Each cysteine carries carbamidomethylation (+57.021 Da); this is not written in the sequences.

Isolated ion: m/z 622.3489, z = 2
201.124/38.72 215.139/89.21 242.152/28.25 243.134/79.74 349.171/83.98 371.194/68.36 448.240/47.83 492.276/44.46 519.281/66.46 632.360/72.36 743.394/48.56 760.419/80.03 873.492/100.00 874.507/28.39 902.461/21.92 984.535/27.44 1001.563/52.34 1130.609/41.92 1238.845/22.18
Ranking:
- IEQLQLAVSDK: 99%
Mods: none
Chemical formula: C54H94N14O19
Monoisotopic mass: 1242.6820 Da
Bond coverage: 8 of 10
Observed mass: 1242.683 Da
Residues whose order the peaks leave open: S9-K11
What each peak is:
ion	m/z
a2	215.139
QL internal	242.152
b2	243.134
y3	349.171
b3	371.194
y4	448.240
y9-H2O(2+)	492.276
y5	519.281
y6	632.360
y7-NH3	743.394
y7	760.419
y8	873.492
y9-NH3	984.535
y9	1001.563
y10	1130.609

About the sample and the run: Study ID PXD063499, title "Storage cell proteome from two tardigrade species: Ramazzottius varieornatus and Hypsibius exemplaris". Organisms in this study: Ramazzottius varieornatus and Hypsibius exemplaris. Sample details: material: storage cells; treatment: starved 48 h. Proteolytic enzyme: trypsin. Fragmentation by HCD; spectra measured on Orbitrap Exploris 480.